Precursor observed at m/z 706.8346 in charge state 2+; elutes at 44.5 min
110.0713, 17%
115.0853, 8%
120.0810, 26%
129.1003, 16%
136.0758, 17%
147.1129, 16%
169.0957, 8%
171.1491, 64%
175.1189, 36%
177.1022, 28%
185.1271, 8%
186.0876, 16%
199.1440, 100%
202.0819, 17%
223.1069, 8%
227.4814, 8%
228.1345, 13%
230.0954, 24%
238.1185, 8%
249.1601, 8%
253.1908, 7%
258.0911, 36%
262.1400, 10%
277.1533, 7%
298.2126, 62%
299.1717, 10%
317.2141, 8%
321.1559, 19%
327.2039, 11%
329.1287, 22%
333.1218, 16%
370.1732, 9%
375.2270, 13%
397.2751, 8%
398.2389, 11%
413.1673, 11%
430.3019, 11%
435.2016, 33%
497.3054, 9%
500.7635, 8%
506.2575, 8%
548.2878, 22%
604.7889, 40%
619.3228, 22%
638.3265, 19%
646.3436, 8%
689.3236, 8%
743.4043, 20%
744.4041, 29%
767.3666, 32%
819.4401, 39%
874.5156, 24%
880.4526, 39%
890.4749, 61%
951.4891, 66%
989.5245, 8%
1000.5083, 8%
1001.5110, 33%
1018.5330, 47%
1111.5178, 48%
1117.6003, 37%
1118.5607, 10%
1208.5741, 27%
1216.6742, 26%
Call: GFPC(+57.02)ALENTFTR (99%)
Modified residues: carbamidomethylation on C4
Formula: C62H93N17O19S
Error: -0.6 ppm
Intensity explained: 26%
Bond coverage: 7 of 11
Observed mass: 1411.655 Da
Residues whose order the peaks leave open: G1-F2, N8-T11
Annotated peaks: 175.12 (y1 +R), 638.33 (y5), 767.37 (y6 +E), 880.45 (y7 +L), 951.49 (y8 +A), 1111.52 (y9 +C(+57.02)), 1208.57 (y10 +P), 604.79 (y10^2+), 177.10 (a2), 329.13 (PC(+57.02)A internal), 120.08 (immonium F)

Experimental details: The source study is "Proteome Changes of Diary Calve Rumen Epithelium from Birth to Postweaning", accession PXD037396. Species of origin: Bos taurus. Sample conditions: strain: Holstein; material: rumen epithelium. The digesting enzyme was trypsin. These are HCD spectra acquired on Q Exactive HF.